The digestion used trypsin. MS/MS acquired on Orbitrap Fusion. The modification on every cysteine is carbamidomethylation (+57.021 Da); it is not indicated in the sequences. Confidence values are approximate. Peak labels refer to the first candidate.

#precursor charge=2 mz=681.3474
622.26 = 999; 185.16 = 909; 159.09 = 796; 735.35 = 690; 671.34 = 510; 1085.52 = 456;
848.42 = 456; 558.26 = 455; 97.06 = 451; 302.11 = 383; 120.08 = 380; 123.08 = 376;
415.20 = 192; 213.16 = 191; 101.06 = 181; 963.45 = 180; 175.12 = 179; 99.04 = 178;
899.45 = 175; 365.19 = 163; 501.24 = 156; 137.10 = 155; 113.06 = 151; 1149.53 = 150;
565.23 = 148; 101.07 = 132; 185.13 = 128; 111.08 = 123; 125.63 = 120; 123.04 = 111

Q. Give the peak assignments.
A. y1 at 175.12, y5 at 565.23, y6 at 622.26, y7 at 735.35, y8 at 848.42, y9 at 963.45, y10 at 1149.53, b2 at 213.16, y5-CH4SO at 501.24, y6-CH4SO at 558.26, y7-CH4SO at 671.34, y9-CH4SO at 899.45, a2 at 185.16, WD internal at 302.11, WDL internal at 415.20, immonium W at 159.09

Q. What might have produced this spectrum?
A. LVWDLLGGAM[+15.9949]DR 99%

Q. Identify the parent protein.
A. Methanethiol oxidase (CHLRE_11g467664v5, A8JA05), residues 318 to 329.

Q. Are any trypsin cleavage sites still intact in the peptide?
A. None present.